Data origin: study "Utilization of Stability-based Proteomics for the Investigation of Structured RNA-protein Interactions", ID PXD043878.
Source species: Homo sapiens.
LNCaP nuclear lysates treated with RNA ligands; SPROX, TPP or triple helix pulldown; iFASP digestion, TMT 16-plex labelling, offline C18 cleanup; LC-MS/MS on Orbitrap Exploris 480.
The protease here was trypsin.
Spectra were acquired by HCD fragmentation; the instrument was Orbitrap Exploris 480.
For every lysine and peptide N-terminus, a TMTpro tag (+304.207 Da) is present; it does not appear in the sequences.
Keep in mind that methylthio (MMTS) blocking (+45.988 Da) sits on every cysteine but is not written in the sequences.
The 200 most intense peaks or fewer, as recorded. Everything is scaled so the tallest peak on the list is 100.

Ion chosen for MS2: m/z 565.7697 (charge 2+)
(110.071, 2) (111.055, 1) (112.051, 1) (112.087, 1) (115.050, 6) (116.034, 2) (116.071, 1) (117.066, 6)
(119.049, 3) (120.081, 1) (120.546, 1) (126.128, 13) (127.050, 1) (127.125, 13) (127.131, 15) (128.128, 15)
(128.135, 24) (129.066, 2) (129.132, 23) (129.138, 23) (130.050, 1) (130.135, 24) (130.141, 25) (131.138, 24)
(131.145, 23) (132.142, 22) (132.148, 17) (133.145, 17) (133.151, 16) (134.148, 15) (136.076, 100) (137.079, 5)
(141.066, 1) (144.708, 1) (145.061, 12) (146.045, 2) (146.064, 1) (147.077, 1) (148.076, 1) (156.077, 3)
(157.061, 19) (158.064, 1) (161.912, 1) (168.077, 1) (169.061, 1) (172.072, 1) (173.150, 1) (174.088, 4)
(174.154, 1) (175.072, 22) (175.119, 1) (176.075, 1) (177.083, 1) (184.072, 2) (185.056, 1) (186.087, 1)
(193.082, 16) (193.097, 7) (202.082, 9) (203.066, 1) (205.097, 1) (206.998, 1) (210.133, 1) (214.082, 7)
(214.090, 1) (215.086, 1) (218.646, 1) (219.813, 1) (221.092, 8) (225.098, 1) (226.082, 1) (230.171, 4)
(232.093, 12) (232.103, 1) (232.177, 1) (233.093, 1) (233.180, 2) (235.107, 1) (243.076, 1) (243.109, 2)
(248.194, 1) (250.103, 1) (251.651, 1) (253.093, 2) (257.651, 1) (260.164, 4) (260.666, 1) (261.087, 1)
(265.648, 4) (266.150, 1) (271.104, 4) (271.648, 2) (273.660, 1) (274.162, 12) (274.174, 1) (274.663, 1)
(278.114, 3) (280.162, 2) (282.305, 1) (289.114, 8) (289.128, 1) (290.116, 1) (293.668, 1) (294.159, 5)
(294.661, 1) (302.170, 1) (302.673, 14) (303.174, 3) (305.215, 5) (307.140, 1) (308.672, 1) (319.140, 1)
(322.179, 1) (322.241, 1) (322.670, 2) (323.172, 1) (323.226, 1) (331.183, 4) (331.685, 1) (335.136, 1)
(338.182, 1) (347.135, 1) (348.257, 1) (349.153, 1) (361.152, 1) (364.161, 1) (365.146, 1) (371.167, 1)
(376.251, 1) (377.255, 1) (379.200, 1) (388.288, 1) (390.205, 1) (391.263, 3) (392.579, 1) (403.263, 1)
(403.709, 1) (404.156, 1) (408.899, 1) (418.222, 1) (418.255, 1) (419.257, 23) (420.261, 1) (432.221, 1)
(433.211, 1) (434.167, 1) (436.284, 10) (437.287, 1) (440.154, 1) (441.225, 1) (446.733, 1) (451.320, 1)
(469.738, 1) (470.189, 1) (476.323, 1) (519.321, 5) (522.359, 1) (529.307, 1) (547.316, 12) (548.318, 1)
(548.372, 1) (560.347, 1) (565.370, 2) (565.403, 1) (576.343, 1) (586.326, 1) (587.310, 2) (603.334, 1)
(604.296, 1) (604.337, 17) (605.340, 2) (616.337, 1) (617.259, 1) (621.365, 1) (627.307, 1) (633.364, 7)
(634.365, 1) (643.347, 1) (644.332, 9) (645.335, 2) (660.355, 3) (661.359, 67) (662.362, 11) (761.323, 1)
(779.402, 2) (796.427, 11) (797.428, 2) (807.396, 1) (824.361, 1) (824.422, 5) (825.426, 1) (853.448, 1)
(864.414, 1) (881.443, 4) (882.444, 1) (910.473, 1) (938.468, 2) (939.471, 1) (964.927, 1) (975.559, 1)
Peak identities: 193.082 y(2) +SS, 250.103 y(3) +G, 470.189 y(5) +YG, 419.257 b(1) +N, 547.316 b(2) +Q, 604.337 b(3) +G, 661.359 b(4) +G, 824.422 b(5) +Y, 881.443 b(6) +G, 938.468 b(7) +G, 175.072 y(2)-H2O, 232.093 y(3)-H2O, 289.114 y(4)-H2O, 529.307 b(2)-H2O, 586.326 b(3)-H2O, 587.310 b(3)-NH3, 643.347 b(4)-H2O, 644.332 b(4)-NH3, 807.396 b(5)-NH3, 864.414 b(6)-NH3, 391.263 a(1), 519.321 a(2), 576.343 a(3), 633.364 a(4), 796.427 a(5), 853.448 a(6), 910.473 a(7), 115.050 int(GG), 117.066 int(GS-CO), 127.050 int(GS-H2O), 145.061 int(GS), 184.072 int(GGS-H2O), 186.087 int(QG), 193.097 int(GY-CO), 202.082 int(GGS), 221.092 int(GY), 243.109 int(QGG), 278.114 int(GGY), 335.136 int(GGYG), 365.146 int(YGGS), 136.076 Y immonium, 305.215 tag ion, 126.128 reporter, 127.125 reporter, 127.131 reporter, 128.128 reporter, 128.135 reporter, 129.132 reporter, 129.138 reporter, 130.135 reporter, 130.141 reporter, 131.138 reporter, 131.145 reporter, 132.142 reporter, 132.148 reporter, 133.145 reporter, 133.151 reporter, 134.148 reporter, 137.079 Y immonium isotope, 146.064 int(GS) isotope, 176.075 y(2)-H2O isotope, 290.116 y(4)-H2O isotope, 420.261 b(1) isotope, 548.318 b(2) isotope, 605.340 b(3) isotope, 634.365 a(4) isotope, 645.335 b(4)-NH3 isotope, 662.362 b(4) isotope, 797.428 a(5) isotope, 825.426 b(5) isotope, 882.444 b(6) isotope, 939.471 b(7) isotope
Suggested sequence: NQGGYGGSS
Confidence in the match: confident
Close rivals: nothing close
Modified residues: only the fixed ones | Mass error: -6.7 ppm | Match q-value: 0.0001 | Cleavage: one end was not made by the enzyme